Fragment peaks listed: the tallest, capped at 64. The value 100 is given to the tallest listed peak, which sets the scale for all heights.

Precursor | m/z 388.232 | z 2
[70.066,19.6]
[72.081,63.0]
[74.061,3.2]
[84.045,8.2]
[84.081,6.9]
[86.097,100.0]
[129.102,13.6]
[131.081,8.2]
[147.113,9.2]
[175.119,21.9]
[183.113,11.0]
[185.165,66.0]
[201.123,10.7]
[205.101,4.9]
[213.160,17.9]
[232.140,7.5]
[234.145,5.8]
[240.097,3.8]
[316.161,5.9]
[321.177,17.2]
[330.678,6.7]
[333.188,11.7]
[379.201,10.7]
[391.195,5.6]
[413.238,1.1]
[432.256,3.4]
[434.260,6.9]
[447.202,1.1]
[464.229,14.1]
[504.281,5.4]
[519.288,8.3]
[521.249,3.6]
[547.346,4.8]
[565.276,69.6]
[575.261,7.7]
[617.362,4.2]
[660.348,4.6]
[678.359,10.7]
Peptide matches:
#1 EVLISSK 85%
#2 something unlisted 15%
Formula: C34H62N8O12
Explained intensity: 42%
Order taken from the database: E1-V2
Annotation: 72.081 immonium V; 84.045 immonium E-H2O; 84.081 immonium K-NH3; 86.097 immonium L/I; 129.102 y1-H2O; 147.113 y1; 201.123 a2; 234.145 y2; 321.177 y3; 434.260 y4; 547.346 y5

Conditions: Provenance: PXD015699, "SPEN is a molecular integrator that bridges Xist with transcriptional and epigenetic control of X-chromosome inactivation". The sample was prepared from Mus musculus. Recorded for this sample: material: nuclear extract; extract: GFP-trap immunoprecipitate. Digestion was done with trypsin. The peptide ions were fragmented by HCD; the mass spectrometer was Q Exactive HF-X.